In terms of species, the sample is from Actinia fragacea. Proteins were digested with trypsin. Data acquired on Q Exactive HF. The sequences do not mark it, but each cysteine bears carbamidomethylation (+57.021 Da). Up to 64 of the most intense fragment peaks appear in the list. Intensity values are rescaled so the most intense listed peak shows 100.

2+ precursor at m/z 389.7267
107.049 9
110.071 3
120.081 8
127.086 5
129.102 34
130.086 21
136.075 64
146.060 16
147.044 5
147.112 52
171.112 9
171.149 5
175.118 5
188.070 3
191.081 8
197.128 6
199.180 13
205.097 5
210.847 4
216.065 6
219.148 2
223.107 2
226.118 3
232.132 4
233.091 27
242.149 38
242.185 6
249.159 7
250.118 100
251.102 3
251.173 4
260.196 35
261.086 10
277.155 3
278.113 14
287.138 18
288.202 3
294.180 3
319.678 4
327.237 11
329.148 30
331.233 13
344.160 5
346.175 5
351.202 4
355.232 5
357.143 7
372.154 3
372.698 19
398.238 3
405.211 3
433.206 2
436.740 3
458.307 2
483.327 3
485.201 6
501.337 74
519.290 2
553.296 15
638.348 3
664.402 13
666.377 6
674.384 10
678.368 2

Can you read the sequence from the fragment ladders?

The precursor's neutral mass is 777.439 Da, given m/z 389.7267 and charge 2+.

y series, reading in from the C-terminus, initial value water plus a proton (19.018):
y1 147.112: +128.094 = K
y2 260.196: +113.084 = L/I
y3 331.233: +71.037 = A
y5 501.337: +170.104 = maybe A + V, or G + L/I; order not shown
y6 664.402: +163.065 = Y
Gap from the last y ion to MH+: 114.04 = N

Putting the steps together: NY{170.104}ALK. This is not a full sequence. Leu and Ile weigh the same, so both are written L.

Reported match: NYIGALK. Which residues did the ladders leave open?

170.104: IG, 170.106 by calculation
Total: 777.438 Da calculated, 777.439 Da from the precursor.

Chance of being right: 0.90
Annotated peaks:
- 129.102: y1-H2O
- 130.086: y1-NH3
- 136.075: imm(Y)
- 147.112: y1
- 171.112: internal IG
- 242.149: internal IGA
- 242.185: y2-H2O
- 249.159: internal YI-CO
- 250.118: a2
- 251.173: y5++
- 260.196: y2
- 261.086: b2-NH3
- 277.155: internal YI
- 278.113: b2
- 331.233: y3
- 355.232: internal IGAL
- 405.211: internal YIGA
- 501.337: y5
- 664.402: y6